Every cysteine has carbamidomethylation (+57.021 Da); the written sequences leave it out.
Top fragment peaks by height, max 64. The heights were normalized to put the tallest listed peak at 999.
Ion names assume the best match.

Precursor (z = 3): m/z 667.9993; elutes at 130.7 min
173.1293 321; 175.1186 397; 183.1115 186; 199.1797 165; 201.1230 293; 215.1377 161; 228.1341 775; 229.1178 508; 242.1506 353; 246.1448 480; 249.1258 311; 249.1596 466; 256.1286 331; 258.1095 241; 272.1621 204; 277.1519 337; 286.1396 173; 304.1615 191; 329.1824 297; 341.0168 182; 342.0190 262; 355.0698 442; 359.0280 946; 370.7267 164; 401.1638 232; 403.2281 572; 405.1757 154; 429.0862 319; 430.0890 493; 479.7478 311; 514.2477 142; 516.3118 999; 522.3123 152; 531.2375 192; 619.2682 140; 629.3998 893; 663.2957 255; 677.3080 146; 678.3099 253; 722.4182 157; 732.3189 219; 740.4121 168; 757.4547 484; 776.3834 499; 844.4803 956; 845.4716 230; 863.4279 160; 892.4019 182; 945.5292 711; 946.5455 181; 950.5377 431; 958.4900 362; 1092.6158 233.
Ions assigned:
- 175.1186: y1 +R
- 304.1615: y2 +E
- 403.2281: y3 +V
- 516.3118: y4 +I
- 629.3998: y5 +L
- 757.4547: y6 +Q
- 844.4803: y7 +S
- 945.5292: y8 +T
- 1092.6158: y9 +F
- 531.2375: b5
- 678.3099: b6 +F
- 256.1286: b3-H2O
- 892.4019: b8-H2O
- 246.1448: a3
- 329.1824: int(SQL)
- 405.1757: int(QEF)
Candidate peptides:
- SSVQEFMTFTSQLIVER [very strong, 99%]
Monoisotopic mass: 2000.9877 Da | Error: -5.8 ppm | Cleavages seen: 11 of 16 | Stretches of unproven order: S1-E5, M7-T8

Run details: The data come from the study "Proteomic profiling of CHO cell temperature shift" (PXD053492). The sample analysed here came from Cricetulus griseus. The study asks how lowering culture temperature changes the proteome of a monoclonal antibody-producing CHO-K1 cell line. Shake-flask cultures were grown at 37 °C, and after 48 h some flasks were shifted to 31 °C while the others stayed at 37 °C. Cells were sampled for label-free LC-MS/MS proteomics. Cells were lysed in RIPA buffer with sonication, then digested with trypsin by semi-automated SP3. Peptides were separated by nano C18 reversed-phase LC with a 150 min gradient and analysed by Orbitrap DDA (top 20 HCD) in positive mode. Experimental condition: strain: CHO-K1 (monoclonal antibody producing); material: cells; medium: SFM-II; treatment: 37 °C (no shift). The proteins had been digested by trypsin. Instrument: Orbitrap Eclipse, HCD.